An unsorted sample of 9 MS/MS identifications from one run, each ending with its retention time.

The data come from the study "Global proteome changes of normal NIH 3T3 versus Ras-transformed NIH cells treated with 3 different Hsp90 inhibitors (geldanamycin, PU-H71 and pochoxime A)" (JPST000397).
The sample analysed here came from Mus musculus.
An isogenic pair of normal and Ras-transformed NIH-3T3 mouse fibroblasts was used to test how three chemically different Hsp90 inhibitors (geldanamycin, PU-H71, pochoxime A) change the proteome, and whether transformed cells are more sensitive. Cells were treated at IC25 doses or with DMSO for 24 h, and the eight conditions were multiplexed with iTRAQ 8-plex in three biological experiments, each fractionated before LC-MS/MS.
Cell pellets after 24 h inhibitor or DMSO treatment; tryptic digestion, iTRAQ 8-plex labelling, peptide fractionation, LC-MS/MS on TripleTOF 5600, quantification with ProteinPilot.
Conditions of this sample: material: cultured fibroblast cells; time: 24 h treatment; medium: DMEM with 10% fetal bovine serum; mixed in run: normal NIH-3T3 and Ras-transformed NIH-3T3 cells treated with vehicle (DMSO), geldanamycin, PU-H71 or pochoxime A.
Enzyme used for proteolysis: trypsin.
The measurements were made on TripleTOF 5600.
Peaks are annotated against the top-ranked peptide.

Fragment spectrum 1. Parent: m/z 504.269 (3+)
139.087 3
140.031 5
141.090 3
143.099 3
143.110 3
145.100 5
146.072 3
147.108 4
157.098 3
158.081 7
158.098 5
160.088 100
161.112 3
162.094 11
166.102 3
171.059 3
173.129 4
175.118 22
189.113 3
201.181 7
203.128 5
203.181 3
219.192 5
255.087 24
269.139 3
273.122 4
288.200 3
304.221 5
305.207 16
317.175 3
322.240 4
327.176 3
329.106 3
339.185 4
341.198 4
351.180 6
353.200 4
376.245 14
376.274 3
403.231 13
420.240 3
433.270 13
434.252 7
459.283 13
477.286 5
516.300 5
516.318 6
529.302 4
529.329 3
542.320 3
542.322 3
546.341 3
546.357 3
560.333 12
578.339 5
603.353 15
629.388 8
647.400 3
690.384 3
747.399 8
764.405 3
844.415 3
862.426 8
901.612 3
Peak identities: 175.12 (y1), 273.12 (y2-NH3), 376.25 (b1), 403.23 (y3), 459.28 (b2-H2O), 516.32 (y4), 560.33 (b3-H2O), 578.34 (b3), 603.35 (y5), 690.38 (y6), 747.40 (y7), 764.41 (b5), 844.42 (y8-H2O), 862.43 (y8)
Peptide matches:
- (+304.21)-ATTADGSSILDR (prob. 0.99)
RT (min): 20.2

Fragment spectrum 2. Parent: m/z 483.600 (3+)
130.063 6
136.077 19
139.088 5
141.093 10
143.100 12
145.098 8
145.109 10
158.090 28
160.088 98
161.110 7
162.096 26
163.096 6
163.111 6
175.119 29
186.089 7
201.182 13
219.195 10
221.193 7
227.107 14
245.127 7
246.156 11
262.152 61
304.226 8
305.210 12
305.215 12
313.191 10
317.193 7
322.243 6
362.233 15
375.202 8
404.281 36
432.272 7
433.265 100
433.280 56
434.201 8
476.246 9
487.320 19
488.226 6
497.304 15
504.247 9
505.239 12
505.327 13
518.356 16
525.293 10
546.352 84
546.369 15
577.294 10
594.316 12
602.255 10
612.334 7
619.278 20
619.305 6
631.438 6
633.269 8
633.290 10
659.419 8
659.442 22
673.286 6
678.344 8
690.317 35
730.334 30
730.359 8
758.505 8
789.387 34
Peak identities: 158.09 (y1-NH3), 175.12 (y1), 246.16 (y2), 305.22 (tag ion), 375.20 (y3), 404.28 (b1), 487.32 (b2-H2O), 504.25 (y4), 505.33 (b2), 633.29 (y5), 730.33 (y6)
Peptide matches:
- (+304.21)-VTLTPEEEAR (prob. 0.99)
RT (min): 19.5

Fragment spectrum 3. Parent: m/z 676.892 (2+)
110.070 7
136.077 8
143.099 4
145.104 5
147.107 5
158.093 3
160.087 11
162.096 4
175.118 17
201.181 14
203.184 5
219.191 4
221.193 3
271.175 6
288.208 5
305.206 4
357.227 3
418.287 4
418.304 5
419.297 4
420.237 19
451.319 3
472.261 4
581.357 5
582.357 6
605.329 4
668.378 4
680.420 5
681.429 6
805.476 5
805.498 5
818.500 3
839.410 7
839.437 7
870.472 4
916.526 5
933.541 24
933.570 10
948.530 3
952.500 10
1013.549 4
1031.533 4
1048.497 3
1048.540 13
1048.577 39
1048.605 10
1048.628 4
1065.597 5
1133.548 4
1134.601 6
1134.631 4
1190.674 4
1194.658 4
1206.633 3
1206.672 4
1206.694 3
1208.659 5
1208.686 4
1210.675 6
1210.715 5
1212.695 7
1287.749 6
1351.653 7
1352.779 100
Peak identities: 136.08 (immonium Y), 158.09 (y1-NH3), 175.12 (y1), 271.18 (y2-NH3), 288.21 (y2), 420.24 (b1), 605.33 (b3), 668.38 (p-NH3++), 805.50 (y7), 839.41 (b5), 916.53 (y8-NH3), 933.54 (y8), 952.50 (b6), 1048.58 (b7-NH3), 1065.60 (b7), 1352.78 (p)
Peptide matches:
- (+304.21)-DQGAYLILR (prob. 0.99)
RT (min): 30.3

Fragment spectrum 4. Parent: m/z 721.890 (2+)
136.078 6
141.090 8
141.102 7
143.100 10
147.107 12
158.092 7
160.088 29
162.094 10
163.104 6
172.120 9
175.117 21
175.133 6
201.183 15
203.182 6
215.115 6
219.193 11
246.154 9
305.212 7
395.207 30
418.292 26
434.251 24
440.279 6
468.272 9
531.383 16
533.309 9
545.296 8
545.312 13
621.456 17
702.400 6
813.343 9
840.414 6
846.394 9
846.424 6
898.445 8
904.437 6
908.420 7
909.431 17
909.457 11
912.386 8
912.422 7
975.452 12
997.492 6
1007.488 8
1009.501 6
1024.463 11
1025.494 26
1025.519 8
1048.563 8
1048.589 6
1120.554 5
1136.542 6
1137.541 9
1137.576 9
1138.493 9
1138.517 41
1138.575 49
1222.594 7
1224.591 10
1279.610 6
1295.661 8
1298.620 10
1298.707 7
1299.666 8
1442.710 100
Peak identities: 136.08 (immonium Y), 158.09 (y1-NH3), 175.12 (y1), 215.12 (y2-NH3), 305.21 (tag ion), 395.21 (y3), 418.29 (b1), 531.38 (b2), 813.34 (y7), 912.42 (y8), 1007.49 (y9-H2O), 1025.49 (y9), 1048.59 (b7)
Peptide matches:
- (+304.21)-LLVSSEDYGR (prob. 0.99)
RT (min): 27.8

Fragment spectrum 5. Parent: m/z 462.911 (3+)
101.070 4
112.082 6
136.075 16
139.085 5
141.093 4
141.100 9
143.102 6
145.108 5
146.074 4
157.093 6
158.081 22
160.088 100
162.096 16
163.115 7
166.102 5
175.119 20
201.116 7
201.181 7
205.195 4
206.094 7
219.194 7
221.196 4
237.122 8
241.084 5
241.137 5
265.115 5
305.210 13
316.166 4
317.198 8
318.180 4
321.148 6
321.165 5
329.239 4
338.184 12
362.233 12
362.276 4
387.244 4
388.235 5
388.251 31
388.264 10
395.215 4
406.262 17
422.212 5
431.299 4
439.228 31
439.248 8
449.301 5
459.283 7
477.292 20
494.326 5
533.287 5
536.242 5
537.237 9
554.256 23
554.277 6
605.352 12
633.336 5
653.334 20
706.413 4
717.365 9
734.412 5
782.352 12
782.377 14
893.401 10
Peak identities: 101.07 (immonium Q), 136.08 (immonium Y), 175.12 (y1), 305.21 (tag ion), 338.18 (y2), 406.26 (b1), 422.21 (y3-NH3), 439.23 (y3), 449.30 (a2), 459.28 (b2-H2O), 477.29 (b2), 536.24 (y4-H2O), 537.24 (y4-NH3), 554.26 (y4), 605.35 (b3), 653.33 (y5), 717.37 (b4-NH3), 734.41 (b4), 782.38 (y6), 893.40 (y7-NH3)
Peptide matches:
- (+304.21)-TAQEVDTYR (prob. 0.99)
RT (min): 14.3

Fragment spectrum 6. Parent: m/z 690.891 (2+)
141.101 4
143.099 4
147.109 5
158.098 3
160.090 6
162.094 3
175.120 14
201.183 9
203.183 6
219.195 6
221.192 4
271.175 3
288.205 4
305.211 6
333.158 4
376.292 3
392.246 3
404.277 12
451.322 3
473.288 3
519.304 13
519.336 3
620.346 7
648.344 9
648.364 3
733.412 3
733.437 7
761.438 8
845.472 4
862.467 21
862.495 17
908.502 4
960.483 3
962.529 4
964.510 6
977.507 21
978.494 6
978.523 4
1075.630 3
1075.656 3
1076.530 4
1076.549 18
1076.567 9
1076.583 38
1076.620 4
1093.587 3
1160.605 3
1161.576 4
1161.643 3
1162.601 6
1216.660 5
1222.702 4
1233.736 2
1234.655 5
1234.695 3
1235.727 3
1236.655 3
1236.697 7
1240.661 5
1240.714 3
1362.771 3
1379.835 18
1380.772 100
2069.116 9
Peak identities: 175.12 (y1), 271.18 (y2-NH3), 288.21 (y2), 305.21 (tag ion), 333.16 (FGQ internal), 376.29 (a1), 404.28 (b1), 473.29 (y4), 519.30 (b2), 620.35 (y5), 648.34 (b3), 733.44 (y6), 761.44 (b4), 862.47 (y7), 908.50 (b5), 960.48 (y8-NH3), 977.51 (y8), 1076.55 (b7-NH3), 1093.59 (b7), 1380.77 (p)
Peptide matches:
- (+304.21)-VDEIFGQLR (prob. 0.99)
RT (min): 43.0

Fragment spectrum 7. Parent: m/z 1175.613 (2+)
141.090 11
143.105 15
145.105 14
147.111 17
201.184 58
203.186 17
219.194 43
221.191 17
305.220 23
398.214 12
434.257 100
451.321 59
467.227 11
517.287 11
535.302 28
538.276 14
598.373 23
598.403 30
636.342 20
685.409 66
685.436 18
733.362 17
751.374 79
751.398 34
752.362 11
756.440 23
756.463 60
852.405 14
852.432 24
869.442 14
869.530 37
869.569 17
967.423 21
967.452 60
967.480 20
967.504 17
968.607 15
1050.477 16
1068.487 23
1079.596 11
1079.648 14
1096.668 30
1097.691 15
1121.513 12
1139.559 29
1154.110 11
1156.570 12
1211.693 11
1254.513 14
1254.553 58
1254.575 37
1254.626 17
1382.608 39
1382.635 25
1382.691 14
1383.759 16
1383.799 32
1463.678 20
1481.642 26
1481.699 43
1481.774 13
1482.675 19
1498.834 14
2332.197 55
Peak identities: 434.26 (b1), 451.32 (y1), 517.29 (b2-H2O), 535.30 (b2), 636.34 (b3), 685.41 (y3), 733.36 (b4-H2O), 751.37 (b4), 756.46 (y4), 852.43 (b5), 869.53 (y5), 967.45 (b6), 968.61 (y6), 1050.48 (b7-H2O), 1068.49 (b7), 1079.65 (y7-NH3), 1096.67 (y7), 1121.51 (b8-H2O), 1139.56 (b8), 1211.69 (y8), 1254.55 (b9), 1382.64 (b10), 1383.76 (y10), 1463.68 (b11-H2O), 1481.70 (b11), 1481.77 (y11-NH3), 1498.83 (y11)
Peptide matches:
- (+304.21)-ETTDTDTADQVIASFK(+304.21) (prob. 0.99)
RT (min): 39.0

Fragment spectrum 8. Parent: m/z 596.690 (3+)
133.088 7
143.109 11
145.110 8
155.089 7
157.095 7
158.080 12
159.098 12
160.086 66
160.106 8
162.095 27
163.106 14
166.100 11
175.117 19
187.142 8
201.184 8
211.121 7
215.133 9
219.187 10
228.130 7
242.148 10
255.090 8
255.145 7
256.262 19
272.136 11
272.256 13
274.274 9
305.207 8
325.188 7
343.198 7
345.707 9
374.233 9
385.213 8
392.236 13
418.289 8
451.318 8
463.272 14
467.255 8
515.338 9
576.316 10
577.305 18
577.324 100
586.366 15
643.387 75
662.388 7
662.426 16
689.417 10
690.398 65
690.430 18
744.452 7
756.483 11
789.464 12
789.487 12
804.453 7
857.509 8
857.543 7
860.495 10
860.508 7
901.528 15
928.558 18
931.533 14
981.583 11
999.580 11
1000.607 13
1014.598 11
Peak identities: 175.12 (y1), 242.15 (VAA internal), 272.14 (y2-NH3), 343.20 (VAAT internal), 385.21 (y3-NH3), 515.34 (y4), 577.32 (b3), 586.37 (y5), 643.39 (y6), 690.40 (b4), 756.48 (y7), 789.49 (b5), 857.51 (y8), 860.51 (b6), 928.56 (y9), 931.53 (b7), 981.58 (y10-H2O), 999.58 (y10), 1014.60 (b8-H2O)
Peptide matches:
- (+304.21)-SANLVAATLGAILNR (prob. 0.99)
RT (min): 52.5

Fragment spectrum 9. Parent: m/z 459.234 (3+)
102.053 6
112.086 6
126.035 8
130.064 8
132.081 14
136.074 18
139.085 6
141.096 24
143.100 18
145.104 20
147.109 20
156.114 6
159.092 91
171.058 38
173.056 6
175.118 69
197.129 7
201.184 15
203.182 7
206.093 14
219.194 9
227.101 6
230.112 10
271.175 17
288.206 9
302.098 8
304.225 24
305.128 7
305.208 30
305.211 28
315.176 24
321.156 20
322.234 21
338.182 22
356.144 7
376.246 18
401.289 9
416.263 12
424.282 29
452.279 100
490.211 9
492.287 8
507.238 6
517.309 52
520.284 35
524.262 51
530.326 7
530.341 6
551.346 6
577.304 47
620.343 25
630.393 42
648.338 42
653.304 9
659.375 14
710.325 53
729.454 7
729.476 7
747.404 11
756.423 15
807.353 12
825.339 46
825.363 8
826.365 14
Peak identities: 102.05 (immonium E), 112.09 (immonium R-NH3), 136.07 (immonium Y), 159.09 (immonium W), 175.12 (y1), 302.10 (DGE internal), 305.21 (tag ion), 321.16 (y2-NH3), 338.18 (y2), 424.28 (a1), 452.28 (b1), 507.24 (y3-NH3), 524.26 (y3), 551.35 (b2), 653.30 (y4), 710.33 (y5), 807.35 (y6-H2O), 825.36 (y6)
Peptide matches:
- (+304.21)-FVDGEWYR (prob. 0.99)
RT (min): 33.5